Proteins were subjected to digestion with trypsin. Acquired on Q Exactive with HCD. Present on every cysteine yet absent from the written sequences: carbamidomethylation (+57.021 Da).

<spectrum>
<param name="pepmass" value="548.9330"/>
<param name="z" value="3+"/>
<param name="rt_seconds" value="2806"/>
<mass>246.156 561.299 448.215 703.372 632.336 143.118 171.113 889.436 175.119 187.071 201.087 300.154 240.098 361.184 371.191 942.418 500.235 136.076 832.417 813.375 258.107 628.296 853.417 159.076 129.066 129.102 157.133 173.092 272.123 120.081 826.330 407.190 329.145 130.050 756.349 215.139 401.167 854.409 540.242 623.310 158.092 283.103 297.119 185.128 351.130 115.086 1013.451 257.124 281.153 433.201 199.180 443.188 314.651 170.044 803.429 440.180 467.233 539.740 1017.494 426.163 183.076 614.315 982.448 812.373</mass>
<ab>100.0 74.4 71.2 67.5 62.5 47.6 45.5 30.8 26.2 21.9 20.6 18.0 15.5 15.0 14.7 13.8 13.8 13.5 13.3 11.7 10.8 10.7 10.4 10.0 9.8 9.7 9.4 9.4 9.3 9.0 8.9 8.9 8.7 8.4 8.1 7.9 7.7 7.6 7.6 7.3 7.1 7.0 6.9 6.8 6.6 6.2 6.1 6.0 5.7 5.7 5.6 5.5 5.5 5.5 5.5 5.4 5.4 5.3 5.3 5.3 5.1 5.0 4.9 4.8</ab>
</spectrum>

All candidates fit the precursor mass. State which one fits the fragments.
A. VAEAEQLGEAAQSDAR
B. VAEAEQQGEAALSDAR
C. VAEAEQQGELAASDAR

Best fit: B
A count of matched b and y ions gives 10 for A, 20 for B and 16 for C.

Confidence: confident
Interpreted peaks: y2 246.156, y5 561.299, y4 448.215, y7 703.372, y6 632.336, a2 143.118, b2 171.113, y9 889.436, y1 175.119, GE internal 187.071, AE internal 201.087, b3 300.154, EQ-H2O internal 240.098, y3 361.184, b4 371.191, b9 942.418, b5 500.235, y8 832.417, b8 813.375, EQ internal 258.107, b6 628.296, GE-CO internal 159.076, AL-CO internal 157.133, AE-CO internal 173.092, AEA internal 272.123, AEQ internal 329.145, b7 756.349, AEAE internal 401.167, y1-NH3 158.092, AL internal 185.128, b10 1013.451, QQ internal 257.124, y5^2 281.153, EQQG internal 443.188, y10 1017.494, AE-H2O internal 183.076